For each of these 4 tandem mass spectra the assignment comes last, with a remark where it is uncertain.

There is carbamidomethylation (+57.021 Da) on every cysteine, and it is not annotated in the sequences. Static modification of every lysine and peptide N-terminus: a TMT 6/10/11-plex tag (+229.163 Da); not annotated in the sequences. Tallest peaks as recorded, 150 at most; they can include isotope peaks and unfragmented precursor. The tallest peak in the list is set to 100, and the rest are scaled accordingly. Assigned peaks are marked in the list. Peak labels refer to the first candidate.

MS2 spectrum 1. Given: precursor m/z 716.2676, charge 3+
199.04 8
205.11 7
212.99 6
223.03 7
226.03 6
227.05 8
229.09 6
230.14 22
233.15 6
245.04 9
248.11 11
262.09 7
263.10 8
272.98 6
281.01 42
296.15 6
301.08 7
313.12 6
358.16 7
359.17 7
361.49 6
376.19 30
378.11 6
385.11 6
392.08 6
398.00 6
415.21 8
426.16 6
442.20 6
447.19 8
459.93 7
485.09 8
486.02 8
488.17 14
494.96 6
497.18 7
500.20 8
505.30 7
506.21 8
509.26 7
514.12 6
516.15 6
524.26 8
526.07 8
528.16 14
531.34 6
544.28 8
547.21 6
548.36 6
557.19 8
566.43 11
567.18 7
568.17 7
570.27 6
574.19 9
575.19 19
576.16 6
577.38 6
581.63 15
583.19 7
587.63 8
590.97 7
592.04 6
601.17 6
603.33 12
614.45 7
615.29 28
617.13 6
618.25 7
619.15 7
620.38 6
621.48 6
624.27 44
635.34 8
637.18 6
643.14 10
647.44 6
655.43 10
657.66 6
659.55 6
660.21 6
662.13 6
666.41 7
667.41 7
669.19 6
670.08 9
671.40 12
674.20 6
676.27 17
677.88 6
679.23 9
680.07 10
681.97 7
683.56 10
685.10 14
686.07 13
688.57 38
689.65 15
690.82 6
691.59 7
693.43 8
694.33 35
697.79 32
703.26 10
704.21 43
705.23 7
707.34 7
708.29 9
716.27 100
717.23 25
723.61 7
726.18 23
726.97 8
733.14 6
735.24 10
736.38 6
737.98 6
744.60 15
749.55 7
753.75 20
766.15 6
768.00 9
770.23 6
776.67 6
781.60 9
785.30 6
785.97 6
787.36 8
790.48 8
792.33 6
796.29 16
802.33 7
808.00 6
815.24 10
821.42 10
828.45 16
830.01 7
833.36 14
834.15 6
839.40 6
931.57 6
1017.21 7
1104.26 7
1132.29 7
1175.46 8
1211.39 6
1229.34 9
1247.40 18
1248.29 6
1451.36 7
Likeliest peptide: no reliable match

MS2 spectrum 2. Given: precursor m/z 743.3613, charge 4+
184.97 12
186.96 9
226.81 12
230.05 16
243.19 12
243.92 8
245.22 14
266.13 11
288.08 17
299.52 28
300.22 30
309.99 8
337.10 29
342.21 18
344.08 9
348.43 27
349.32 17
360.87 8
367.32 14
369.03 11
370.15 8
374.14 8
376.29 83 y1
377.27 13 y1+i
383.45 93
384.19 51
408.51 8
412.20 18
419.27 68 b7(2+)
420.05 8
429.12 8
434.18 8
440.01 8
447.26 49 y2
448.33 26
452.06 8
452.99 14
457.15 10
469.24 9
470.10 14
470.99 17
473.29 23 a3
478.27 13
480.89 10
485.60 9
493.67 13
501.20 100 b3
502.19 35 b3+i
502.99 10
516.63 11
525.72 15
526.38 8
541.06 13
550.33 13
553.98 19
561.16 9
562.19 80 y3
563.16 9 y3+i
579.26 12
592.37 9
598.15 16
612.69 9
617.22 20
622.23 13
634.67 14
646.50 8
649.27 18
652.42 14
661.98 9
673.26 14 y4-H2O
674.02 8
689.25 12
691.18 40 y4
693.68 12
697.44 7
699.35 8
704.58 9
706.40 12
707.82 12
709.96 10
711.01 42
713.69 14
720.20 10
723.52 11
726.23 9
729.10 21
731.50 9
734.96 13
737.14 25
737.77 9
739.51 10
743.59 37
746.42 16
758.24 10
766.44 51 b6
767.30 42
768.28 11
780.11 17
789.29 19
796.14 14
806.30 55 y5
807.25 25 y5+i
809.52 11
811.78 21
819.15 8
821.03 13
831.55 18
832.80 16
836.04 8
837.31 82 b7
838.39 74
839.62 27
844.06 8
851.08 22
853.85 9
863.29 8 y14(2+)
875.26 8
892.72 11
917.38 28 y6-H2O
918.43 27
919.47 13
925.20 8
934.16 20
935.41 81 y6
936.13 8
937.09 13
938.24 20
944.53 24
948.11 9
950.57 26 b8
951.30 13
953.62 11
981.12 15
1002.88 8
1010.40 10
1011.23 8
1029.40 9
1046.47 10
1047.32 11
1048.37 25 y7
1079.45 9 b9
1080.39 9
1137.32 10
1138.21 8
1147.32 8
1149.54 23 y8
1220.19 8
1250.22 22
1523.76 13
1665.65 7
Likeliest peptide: GTLPPAALES[Phospho]SDSANTTIEDEDAK 40%; GTLPPAALESS[Phospho]DSANTTIEDEDAK 30%; GTLPPAALESSDS[Phospho]ANTTIEDEDAK 20%
The fragments leave the site open.

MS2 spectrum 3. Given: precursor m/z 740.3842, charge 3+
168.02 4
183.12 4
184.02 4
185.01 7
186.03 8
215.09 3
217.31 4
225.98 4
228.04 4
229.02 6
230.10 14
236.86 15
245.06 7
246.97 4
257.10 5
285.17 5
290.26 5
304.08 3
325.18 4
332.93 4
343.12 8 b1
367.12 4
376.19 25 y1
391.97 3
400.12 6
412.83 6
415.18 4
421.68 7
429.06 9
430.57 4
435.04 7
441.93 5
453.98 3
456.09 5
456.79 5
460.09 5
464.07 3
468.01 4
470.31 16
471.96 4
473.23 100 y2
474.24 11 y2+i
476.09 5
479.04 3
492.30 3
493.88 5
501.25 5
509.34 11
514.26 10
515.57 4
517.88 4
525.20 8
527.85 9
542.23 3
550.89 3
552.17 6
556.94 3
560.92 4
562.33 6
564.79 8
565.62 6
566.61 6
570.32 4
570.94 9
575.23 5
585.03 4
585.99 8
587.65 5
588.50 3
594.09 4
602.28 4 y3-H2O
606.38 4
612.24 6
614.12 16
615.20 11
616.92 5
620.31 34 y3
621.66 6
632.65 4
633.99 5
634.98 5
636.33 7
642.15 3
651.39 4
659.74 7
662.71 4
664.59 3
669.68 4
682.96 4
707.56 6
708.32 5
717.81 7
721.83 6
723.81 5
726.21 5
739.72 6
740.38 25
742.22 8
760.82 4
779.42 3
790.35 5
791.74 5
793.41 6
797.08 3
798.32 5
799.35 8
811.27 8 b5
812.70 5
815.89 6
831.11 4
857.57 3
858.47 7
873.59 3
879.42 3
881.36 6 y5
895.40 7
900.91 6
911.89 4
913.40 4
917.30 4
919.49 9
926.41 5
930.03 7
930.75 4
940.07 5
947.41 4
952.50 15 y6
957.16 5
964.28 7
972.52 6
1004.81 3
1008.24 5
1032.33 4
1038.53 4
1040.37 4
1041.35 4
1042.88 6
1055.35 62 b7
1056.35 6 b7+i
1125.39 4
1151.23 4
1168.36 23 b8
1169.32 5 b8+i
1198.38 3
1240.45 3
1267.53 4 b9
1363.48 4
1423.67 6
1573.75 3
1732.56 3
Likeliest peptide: ITS[Phospho]EAEDLVANFFPK 75%; IT[Phospho]SEAEDLVANFFPK 20%
The fragments leave the site open.
Protein's organism: Homo sapiens

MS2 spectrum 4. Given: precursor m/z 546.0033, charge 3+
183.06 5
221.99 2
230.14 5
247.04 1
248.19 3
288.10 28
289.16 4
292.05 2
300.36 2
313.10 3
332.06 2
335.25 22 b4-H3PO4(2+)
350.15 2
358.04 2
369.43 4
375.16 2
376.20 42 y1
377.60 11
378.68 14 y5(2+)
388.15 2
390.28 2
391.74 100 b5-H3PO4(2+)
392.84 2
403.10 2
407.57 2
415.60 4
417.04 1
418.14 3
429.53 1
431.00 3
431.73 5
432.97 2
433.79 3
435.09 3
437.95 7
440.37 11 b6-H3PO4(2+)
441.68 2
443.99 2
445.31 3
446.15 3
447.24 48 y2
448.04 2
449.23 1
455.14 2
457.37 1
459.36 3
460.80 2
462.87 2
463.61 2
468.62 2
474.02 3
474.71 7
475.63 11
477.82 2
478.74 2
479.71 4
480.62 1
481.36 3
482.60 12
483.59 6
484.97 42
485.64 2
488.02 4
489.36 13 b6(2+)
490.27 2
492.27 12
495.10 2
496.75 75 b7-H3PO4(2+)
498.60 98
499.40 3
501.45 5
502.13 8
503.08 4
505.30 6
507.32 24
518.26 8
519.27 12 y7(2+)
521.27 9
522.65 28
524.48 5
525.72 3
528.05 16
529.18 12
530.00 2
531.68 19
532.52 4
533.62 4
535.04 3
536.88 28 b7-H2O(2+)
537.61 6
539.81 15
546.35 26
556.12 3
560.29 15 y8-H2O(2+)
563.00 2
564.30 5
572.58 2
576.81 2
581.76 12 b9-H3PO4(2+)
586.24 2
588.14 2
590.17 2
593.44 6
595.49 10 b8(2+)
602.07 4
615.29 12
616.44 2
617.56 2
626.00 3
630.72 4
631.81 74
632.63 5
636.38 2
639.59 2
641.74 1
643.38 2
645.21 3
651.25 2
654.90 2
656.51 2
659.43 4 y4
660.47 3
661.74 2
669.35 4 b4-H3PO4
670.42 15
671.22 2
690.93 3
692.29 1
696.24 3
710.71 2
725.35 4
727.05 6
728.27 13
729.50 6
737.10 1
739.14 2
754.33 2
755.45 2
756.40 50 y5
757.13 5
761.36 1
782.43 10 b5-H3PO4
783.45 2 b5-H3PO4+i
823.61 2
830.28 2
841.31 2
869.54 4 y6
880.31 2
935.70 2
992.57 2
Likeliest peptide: RLTS[Phospho]LPIVAK 75%; RLT[Phospho]SLPIVAK 25%
The fragments leave the site open.
Protein's organism: Homo sapiens

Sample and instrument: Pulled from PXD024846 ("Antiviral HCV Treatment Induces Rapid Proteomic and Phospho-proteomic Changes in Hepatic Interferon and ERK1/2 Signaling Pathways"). The sample was taken from Homo sapiens. The study asks how the liver proteome and phosphoproteome change when chronic hepatitis C is treated with direct-acting antivirals. Paired liver biopsies from 8 patients, taken before and immediately after treatment, were TMT-labelled and analysed for global proteins and phosphopeptides. The mass spectrometer was Orbitrap Fusion. MS2 resolution: low (0.5 m/z tolerance).